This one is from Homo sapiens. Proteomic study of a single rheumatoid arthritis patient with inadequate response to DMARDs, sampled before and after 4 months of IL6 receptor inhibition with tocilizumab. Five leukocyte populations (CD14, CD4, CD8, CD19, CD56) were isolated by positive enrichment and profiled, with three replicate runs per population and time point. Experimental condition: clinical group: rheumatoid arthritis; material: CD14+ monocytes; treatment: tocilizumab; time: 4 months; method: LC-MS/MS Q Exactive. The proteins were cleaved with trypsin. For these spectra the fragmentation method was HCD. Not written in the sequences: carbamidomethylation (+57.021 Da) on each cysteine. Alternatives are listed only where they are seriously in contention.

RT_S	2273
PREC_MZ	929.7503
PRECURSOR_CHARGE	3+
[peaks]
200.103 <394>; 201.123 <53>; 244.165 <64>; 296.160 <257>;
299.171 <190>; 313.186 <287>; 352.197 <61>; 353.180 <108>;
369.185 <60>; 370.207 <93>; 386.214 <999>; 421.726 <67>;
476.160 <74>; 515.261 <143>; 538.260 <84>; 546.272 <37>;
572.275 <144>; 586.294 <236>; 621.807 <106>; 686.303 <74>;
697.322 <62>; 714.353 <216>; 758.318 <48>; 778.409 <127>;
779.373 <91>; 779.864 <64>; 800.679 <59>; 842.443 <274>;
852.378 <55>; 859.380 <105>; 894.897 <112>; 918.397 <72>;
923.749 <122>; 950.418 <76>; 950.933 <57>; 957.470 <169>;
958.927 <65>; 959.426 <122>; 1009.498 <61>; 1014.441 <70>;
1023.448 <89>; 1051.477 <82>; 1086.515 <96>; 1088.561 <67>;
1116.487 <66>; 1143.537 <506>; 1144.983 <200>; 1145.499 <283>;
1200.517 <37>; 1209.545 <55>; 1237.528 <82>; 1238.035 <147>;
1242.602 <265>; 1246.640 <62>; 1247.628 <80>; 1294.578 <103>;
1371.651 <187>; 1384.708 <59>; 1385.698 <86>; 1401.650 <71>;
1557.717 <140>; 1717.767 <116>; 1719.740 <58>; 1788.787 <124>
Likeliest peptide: QALGQGGEEQACWEVGEDKQAEPGGR at M+1
Match probability: 90%
Source protein: Rho GTPase-activating protein 30 (ARHGAP30, Q7Z6I6) | Location: 643-668 | Species: Homo sapiens | Observed mass: 2786.229 Da (M+1 peak)
Fragment assignments: y4 (386.214), y5 (515.261), y6 (586.294), y7 (714.353), y8 (842.443), y8^2 (421.726), y9 (957.470), y10 (1086.515), y11 (1143.537), y11^2 (572.275), y12 (1242.602), y12^2 (621.807), y13 (1371.651), y14 (1557.717), y14^2 (779.373), y15 (1717.767), y15^2 (859.380), y16 (1788.787), y16^2 (894.897), y17^2 (958.927), y18^2 (1023.448), y20^2 (1116.487), y21^2 (1144.983), y23^2 (1237.528), b2 (200.103), b3 (313.186), b4 (370.207), y4-NH3 (369.185), y7-NH3 (697.322), y17-NH3^2 (950.418), y18-H2O^2 (1014.441), y22-NH3^2 (1200.517), b3-NH3 (296.160), b4-H2O (352.197), b4-NH3 (353.180), b6-NH3 (538.260), b9-H2O (852.378), b11-H2O (1051.477), prec-NH3^3 (923.749), LGQ internal (299.171), CWE internal (476.160), y17^2 isotope (959.426), y23^2 isotope (1238.035)